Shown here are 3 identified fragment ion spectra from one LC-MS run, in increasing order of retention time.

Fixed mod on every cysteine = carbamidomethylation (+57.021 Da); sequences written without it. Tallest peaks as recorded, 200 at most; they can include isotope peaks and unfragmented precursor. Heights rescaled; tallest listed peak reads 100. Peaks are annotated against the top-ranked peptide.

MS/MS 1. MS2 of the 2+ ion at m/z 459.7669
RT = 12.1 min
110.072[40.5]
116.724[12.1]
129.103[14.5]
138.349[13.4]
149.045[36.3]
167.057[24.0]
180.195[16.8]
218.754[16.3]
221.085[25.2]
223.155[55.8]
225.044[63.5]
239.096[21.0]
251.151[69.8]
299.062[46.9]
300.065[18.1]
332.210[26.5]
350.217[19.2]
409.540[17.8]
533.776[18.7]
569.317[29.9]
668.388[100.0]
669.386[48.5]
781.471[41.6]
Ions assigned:
- y5, 569.32
- y6 +V, 668.39
- y7 +L, 781.47
- b2 +HL, 251.15
- b3 +V, 350.22
- b3-H2O, 332.21
- a2, 223.16
- immonium H, 110.07
- y6 M+1, 669.39
Rank 1: HLVVHTGR
ID confidence: fairly high
PTMs: none
Mass error: -0.3 ppm
Intensity explained: 56%
Residues whose order the peaks leave open: V4-R8

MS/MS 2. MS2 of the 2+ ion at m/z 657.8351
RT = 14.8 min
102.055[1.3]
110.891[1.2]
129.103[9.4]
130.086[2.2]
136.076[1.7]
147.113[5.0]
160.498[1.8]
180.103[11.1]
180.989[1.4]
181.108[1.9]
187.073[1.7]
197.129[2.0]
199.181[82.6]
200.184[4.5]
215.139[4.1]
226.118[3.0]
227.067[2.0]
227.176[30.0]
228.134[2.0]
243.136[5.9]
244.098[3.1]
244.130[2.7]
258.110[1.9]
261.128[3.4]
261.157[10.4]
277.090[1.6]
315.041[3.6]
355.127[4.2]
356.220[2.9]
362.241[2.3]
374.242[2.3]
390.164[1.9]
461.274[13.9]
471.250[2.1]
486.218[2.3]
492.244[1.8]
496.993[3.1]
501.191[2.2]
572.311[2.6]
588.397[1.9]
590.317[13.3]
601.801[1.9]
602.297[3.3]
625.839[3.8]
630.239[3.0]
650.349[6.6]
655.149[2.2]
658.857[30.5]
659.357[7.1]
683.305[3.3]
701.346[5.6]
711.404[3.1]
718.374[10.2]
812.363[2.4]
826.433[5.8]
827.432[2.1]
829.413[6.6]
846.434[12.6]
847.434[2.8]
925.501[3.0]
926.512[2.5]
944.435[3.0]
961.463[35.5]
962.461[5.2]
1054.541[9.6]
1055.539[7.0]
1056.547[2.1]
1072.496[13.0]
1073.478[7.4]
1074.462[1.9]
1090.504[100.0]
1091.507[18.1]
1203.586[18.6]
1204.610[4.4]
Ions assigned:
- y1 +K, 147.11
- y3 +SK, 362.24
- y6 +YSV, 711.40
- y7 +D, 826.43
- y8 +V, 925.50
- y9 +E, 1054.54
- b2 +IM[Oxidation], 261.13
- b3 +E, 390.16
- y1-H2O, 129.10
- y1-NH3, 130.09
- b2-CH4SO, 197.13
- parent-CH4SO 2+, 625.84
- immonium E, 102.06
- immonium Y, 136.08
- y7 M+1, 827.43
- y8 M+1, 926.51
- y9 M+1, 1055.54
- y9 M+2, 1056.55
Rank 1: IM[Oxidation]EVDYSVSKK
ID confidence: fairly high
PTMs: oxidation on M2
Mass error: +1.5 ppm
Intensity explained: 11%
Residues whose order the peaks leave open: I1-M2, Y6-V8, S9-K10

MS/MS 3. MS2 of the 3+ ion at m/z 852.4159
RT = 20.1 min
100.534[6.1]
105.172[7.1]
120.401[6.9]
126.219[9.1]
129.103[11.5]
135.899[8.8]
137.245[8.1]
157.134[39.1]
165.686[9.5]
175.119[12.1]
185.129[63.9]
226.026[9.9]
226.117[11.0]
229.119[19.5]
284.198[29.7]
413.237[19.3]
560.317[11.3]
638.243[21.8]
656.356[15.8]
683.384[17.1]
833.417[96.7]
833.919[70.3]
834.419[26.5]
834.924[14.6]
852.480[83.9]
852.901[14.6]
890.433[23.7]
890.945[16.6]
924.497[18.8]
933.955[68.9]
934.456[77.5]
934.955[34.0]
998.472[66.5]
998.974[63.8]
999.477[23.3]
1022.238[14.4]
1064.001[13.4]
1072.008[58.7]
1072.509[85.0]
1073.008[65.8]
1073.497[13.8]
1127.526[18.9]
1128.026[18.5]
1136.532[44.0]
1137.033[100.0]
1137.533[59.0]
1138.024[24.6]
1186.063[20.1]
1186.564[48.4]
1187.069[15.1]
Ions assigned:
- y1 +R, 175.12
- y6, 683.38
- y9 +PGS, 924.50
- y15 2+, 833.42
- y17 2+ +SN, 933.96
- y18 2+ +E, 998.47
- y19 2+ +F, 1072.01
- y20 2+ +E, 1136.53
- y21 2+ +V, 1186.06
- b2 +AL, 185.13
- b3 +V, 284.20
- b4 +E, 413.24
- b5 +F, 560.32
- b8 +ESN, 890.43
- y20-H2O 2+, 1127.53
- a2, 157.13
- VE internal, 229.12
- y15 2+ M+1, 833.92
- y15 2+ M+2, 834.42
- y15 2+ M+3, 834.92
- y17 2+ M+1, 934.46
- y17 2+ M+2, 934.96
- y18 2+ M+1, 998.97
- y18 2+ M+2, 999.48
- y19 2+ M+1, 1072.51
- y19 2+ M+2, 1073.01
- y20-H2O 2+ M+1, 1128.03
- y20 2+ M+1, 1137.03
- y20 2+ M+2, 1137.53
- y21 2+ M+1, 1186.56
- y21 2+ M+2, 1187.07
Rank 1: ALVEFESNPEETREPGSPPSVQR
ID confidence: fairly high
PTMs: none
Mass error: -1.6 ppm
Intensity explained: 81%
Residues whose order the peaks leave open: A1-L2, S7-N8, P9-E14, P15-S17, P18-Q22

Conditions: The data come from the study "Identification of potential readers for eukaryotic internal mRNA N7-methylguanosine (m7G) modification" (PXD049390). The sample was sourced from Homo sapiens. Digestion enzyme: trypsin. Spectra from Orbitrap Fusion Lumos.